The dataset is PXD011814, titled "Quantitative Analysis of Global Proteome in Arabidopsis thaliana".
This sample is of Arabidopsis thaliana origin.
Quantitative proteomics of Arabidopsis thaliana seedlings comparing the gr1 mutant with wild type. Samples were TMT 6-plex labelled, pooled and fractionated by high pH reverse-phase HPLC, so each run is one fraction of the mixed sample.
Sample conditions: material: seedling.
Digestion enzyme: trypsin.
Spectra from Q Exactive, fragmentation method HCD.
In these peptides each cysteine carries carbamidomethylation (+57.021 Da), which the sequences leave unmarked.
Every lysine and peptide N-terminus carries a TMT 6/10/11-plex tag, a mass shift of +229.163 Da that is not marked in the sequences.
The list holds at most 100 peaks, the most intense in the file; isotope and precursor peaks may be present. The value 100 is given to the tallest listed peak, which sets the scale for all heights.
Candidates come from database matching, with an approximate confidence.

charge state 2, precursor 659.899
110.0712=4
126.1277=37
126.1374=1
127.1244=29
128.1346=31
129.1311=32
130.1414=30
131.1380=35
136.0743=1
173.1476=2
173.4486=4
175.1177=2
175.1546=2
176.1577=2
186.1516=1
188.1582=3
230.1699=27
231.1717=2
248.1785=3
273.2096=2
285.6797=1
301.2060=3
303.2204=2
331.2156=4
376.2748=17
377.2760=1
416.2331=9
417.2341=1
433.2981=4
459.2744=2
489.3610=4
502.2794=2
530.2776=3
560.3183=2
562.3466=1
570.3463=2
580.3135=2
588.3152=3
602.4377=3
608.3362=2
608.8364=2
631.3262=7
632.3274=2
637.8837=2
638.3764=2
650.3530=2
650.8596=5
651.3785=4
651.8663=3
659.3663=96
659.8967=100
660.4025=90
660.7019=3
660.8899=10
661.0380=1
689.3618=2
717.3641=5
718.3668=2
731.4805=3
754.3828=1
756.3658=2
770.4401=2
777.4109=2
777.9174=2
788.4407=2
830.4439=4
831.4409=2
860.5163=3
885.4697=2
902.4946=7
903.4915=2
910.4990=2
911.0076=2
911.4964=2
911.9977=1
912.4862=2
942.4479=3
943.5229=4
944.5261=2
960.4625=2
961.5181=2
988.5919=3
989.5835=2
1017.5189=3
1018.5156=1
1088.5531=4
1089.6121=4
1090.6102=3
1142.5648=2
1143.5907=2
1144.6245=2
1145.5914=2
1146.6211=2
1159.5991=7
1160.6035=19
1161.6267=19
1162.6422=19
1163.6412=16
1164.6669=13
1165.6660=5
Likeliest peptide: TQEELLK
Est. probability: 0.99
Modifications: only the fixed ones | Molecular formula: C53[13C]8H105N11[15N]2O18 | Calculated mass: 1317.7910 Da | Bond coverage: 6 of 6 | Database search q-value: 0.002 | Order not shown by the fragments: none
What each peak is: tag reporter (126.1277), tag reporter (127.1244), tag reporter (128.1346), tag reporter (129.1311), tag reporter (130.1414), tag reporter (131.1380), cleaved tag (230.1699), cleaved tag isotope (231.1717), a1 (303.2204), b1 (331.2156), y1 (376.2748), y1 isotope (377.2760), b2 (459.2744), y2 (489.3610), a3 (560.3183), b3 (588.3152), y3 (602.4377), precursor-NH3^2 (651.3785), precursor^2 (659.8967), precursor^2 isotope (660.4025), a4 (689.3618), b4 (717.3641), b4 isotope (718.3668), y4 (731.4805), b5 (830.4439), b5 isotope (831.4409), y5 (860.5163), b6 (943.5229), b6 isotope (944.5261), y6 (988.5919)